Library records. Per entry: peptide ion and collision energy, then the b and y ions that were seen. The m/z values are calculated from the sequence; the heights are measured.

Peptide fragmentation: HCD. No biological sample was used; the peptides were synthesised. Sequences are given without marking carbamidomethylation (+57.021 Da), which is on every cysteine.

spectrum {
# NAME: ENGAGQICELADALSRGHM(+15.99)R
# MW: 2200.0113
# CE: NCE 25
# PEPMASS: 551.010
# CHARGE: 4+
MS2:
	mz: 377.189 | intensity: 5 | assignment: y10+++
	mz: 380.188 | intensity: 4 | assignment: y6++
	mz: 414.884 | intensity: 5 | assignment: y11+++
	mz: 436.730 | intensity: 5 | assignment: y7++
	mz: 472.248 | intensity: 16 | assignment: y8++
	mz: 511.242 | intensity: 30 | assignment: y13+++
	mz: 529.762 | intensity: 39 | assignment: y9++
	mz: 548.936 | intensity: 23 | assignment: y14+++
	mz: 557.231 | intensity: 16 | assignment: b6
	mz: 565.280 | intensity: 100 | assignment: y10++
	mz: 591.623 | intensity: 4 | assignment: y15+++
	mz: 610.630 | intensity: 18 | assignment: y16+++
	mz: 621.822 | intensity: 65 | assignment: y11++
	mz: 634.309 | intensity: 5 | assignment: y17+++
	mz: 653.316 | intensity: 16 | assignment: y18+++
	mz: 670.315 | intensity: 12 | assignment: b7
	mz: 686.344 | intensity: 89 | assignment: y12++
	mz: 766.359 | intensity: 93 | assignment: y13++
	mz: 822.901 | intensity: 23 | assignment: y14++
	mz: 959.389 | intensity: 9 | assignment: b9
}

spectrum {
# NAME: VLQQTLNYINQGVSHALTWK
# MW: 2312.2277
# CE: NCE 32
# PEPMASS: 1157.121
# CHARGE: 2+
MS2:
	mz: 147.113 | intensity: 11 | assignment: y1
	mz: 213.160 | intensity: 22 | assignment: b2
	mz: 333.192 | intensity: 34 | assignment: y2
	mz: 341.218 | intensity: 41 | assignment: b3
	mz: 434.240 | intensity: 41 | assignment: y3
	mz: 469.277 | intensity: 17 | assignment: b4
	mz: 547.324 | intensity: 29 | assignment: y4
	mz: 570.325 | intensity: 29 | assignment: b5
	mz: 618.361 | intensity: 35 | assignment: y5
	mz: 620.825 | intensity: 4 | assignment: y11++
	mz: 683.409 | intensity: 13 | assignment: b6
	mz: 755.420 | intensity: 28 | assignment: y6
	mz: 797.452 | intensity: 12 | assignment: b7
	mz: 842.452 | intensity: 55 | assignment: y7
	mz: 922.986 | intensity: 10 | assignment: y16++
	mz: 941.520 | intensity: 12 | assignment: y8
	mz: 960.515 | intensity: 22 | assignment: b8
	mz: 987.016 | intensity: 10 | assignment: y17++
	mz: 998.542 | intensity: 51 | assignment: y9
	mz: 1051.045 | intensity: 10 | assignment: y18++
	mz: 1126.600 | intensity: 25 | assignment: y10
	mz: 1240.643 | intensity: 100 | assignment: y11
	mz: 1353.727 | intensity: 65 | assignment: y12
	mz: 1516.791 | intensity: 39 | assignment: y13
	mz: 1630.834 | intensity: 64 | assignment: y14
	mz: 1743.918 | intensity: 32 | assignment: y15
	mz: 1766.918 | intensity: 6 | assignment: b16
	mz: 1844.965 | intensity: 24 | assignment: y16
	mz: 1880.002 | intensity: 6 | assignment: b17
}

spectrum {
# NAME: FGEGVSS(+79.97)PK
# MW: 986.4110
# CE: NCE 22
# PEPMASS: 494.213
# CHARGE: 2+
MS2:
	mz: 147.113 | intensity: 3 | assignment: y1
	mz: 205.097 | intensity: 72 | assignment: b2
	mz: 244.166 | intensity: 17 | assignment: y2
	mz: 334.140 | intensity: 42 | assignment: b3
	mz: 391.161 | intensity: 10 | assignment: b4
	mz: 392.168 | intensity: 14 | assignment: y7++
	mz: 411.164 | intensity: 11 | assignment: y3
	mz: 490.230 | intensity: 17 | assignment: b5
	mz: 498.196 | intensity: 54 | assignment: y4
	mz: 597.264 | intensity: 16 | assignment: y5
	mz: 654.286 | intensity: 97 | assignment: y6
	mz: 783.328 | intensity: 49 | assignment: y7
	mz: 840.350 | intensity: 100 | assignment: y8
}

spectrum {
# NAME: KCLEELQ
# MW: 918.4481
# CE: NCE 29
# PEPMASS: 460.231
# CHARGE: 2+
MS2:
	mz: 147.076 | intensity: 100 | assignment: y1
	mz: 260.160 | intensity: 15 | assignment: y2
	mz: 289.133 | intensity: 3 | assignment: b2
	mz: 330.655 | intensity: 2 | assignment: b5++
	mz: 402.217 | intensity: 7 | assignment: b3
	mz: 531.260 | intensity: 10 | assignment: b4
	mz: 660.302 | intensity: 38 | assignment: b5
	mz: 773.386 | intensity: 35 | assignment: b6
}

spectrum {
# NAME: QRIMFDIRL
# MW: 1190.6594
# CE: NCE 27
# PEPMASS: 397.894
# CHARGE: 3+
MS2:
	mz: 132.102 | intensity: 12 | assignment: y1
	mz: 199.629 | intensity: 6 | assignment: b3++
	mz: 285.167 | intensity: 25 | assignment: b2
	mz: 288.203 | intensity: 29 | assignment: y2
	mz: 398.251 | intensity: 58 | assignment: b3
	mz: 401.287 | intensity: 100 | assignment: y3
	mz: 516.314 | intensity: 70 | assignment: y4
	mz: 529.292 | intensity: 43 | assignment: b4
	mz: 532.308 | intensity: 4 | assignment: y8++
	mz: 663.382 | intensity: 45 | assignment: y5
	mz: 794.423 | intensity: 8 | assignment: y6
}

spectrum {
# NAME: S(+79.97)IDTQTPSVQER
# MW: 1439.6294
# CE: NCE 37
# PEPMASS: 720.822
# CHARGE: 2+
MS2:
	mz: 175.119 | intensity: 13 | assignment: y1
	mz: 281.090 | intensity: 1 | assignment: b2
	mz: 304.162 | intensity: 4 | assignment: y2
	mz: 358.190 | intensity: 4 | assignment: y6++
	mz: 408.714 | intensity: 1 | assignment: y7++
	mz: 432.220 | intensity: 10 | assignment: y3
	mz: 497.164 | intensity: 1 | assignment: b4
	mz: 531.289 | intensity: 4 | assignment: y4
	mz: 618.321 | intensity: 9 | assignment: y5
	mz: 715.373 | intensity: 100 | assignment: y6
	mz: 816.421 | intensity: 42 | assignment: y7
	mz: 944.480 | intensity: 18 | assignment: y8
	mz: 1045.527 | intensity: 20 | assignment: y9
	mz: 1160.554 | intensity: 11 | assignment: y10
}

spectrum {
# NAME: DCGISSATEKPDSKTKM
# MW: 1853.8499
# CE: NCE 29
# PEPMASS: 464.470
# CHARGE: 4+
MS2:
	mz: 150.058 | intensity: 5 | assignment: y1
	mz: 276.065 | intensity: 27 | assignment: b2
	mz: 278.153 | intensity: 3 | assignment: y2
	mz: 297.668 | intensity: 56 | assignment: y5++
	mz: 333.086 | intensity: 13 | assignment: b3
	mz: 379.201 | intensity: 6 | assignment: y3
	mz: 388.869 | intensity: 5 | assignment: y10+++
	mz: 403.707 | intensity: 4 | assignment: y7++
	mz: 412.548 | intensity: 3 | assignment: y11+++
	mz: 441.559 | intensity: 5 | assignment: y12+++
	mz: 446.170 | intensity: 5 | assignment: b4
	mz: 467.755 | intensity: 5 | assignment: y8++
	mz: 470.570 | intensity: 22 | assignment: y13+++
	mz: 508.264 | intensity: 9 | assignment: y14+++
	mz: 527.271 | intensity: 12 | assignment: y15+++
	mz: 532.276 | intensity: 6 | assignment: y9++
	mz: 533.202 | intensity: 1 | assignment: b5
	mz: 580.615 | intensity: 2 | assignment: y16+++
	mz: 582.800 | intensity: 31 | assignment: y10++
	mz: 594.328 | intensity: 4 | assignment: y5
	mz: 618.319 | intensity: 28 | assignment: y11++
	mz: 620.234 | intensity: 2 | assignment: b6
	mz: 661.835 | intensity: 25 | assignment: y12++
	mz: 705.351 | intensity: 100 | assignment: y13++
	mz: 806.408 | intensity: 12 | assignment: y7
	mz: 934.503 | intensity: 1 | assignment: y8
}